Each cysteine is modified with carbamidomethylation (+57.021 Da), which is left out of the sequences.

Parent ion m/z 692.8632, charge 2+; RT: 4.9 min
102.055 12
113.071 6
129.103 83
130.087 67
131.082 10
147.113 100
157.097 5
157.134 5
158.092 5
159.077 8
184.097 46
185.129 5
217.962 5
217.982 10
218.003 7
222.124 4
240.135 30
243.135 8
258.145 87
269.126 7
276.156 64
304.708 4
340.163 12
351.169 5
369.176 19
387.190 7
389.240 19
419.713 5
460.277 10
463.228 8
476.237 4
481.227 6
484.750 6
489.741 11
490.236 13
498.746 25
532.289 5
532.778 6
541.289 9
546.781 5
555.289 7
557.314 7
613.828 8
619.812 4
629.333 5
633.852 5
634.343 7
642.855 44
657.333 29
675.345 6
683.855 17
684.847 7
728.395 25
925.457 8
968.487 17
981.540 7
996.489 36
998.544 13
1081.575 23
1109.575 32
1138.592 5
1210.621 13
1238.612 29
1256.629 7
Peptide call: GTK[Succinyl]NRPGNALEK
ID confidence: 0.99
Precursor mass error: +0.9 ppm
Intensity explained: 77%
Backbone bonds with an ion: 7 of 11
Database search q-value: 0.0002
Protein match: Cytochrome b-c1 complex subunit 1, mitochondrial (Uqcrc1, Q9CZ13)
Protein positions: 100-111
Neutral mass: 1383.712 Da
Order not shown by the fragments: G1-T2, N4-R5, P6-N8
Peak identities:
102.055 12 imm E
113.071 6 none
129.103 83 y1-H2O
130.087 67 y1-NH3
131.082 10 a2
147.113 100 y1
157.097 5 none
157.134 5 AL-CO internal
158.092 5 none
159.077 8 b2
184.097 46 none
185.129 5 AL internal
217.962 5 none
217.982 10 none
218.003 7 none
222.124 4 none
240.135 30 none
243.135 8 LE internal
258.145 87 y2-H2O
269.126 7 PGN internal
276.156 64 y2
304.708 4 none
340.163 12 PGNA internal
351.169 5 none
369.176 19 b3-H2O
387.190 7 b3
389.240 19 y3
419.713 5 none
460.277 10 y4
463.228 8 b8²⁺
476.237 4 none
481.227 6 none
484.750 6 none
489.741 11 b9-H2O²⁺
490.236 13 b9-NH3²⁺
498.746 25 b9²⁺
532.289 5 none
532.778 6 none
541.289 9 none
546.781 5 b10-NH3²⁺
555.289 7 b10²⁺
557.314 7 none
613.828 8 y10²⁺
619.812 4 b11²⁺
629.333 5 a5
633.852 5 none
634.343 7 none
642.855 44 none
657.333 29 b5
675.345 6 none
683.855 17 precursor-H2O²⁺
684.847 7 none
728.395 25 y7
925.457 8 b8
968.487 17 a9
981.540 7 none
996.489 36 b9
998.544 13 y9
1081.575 23 a10
1109.575 32 b10
1138.592 5 none
1210.621 13 a11
1238.612 29 b11
1256.629 7 none

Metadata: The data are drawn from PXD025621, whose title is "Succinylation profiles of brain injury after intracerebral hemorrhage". The sample originates from Mus musculus. Conditions of this sample: strain: C57BL/6; material: brain tissue; treatment: sham (saline injection); time: 3 days after surgery; extract: succinyllysine-enriched peptides. The proteins were cleaved with trypsin. Instrument: Q Exactive HF (fragmentation by HCD).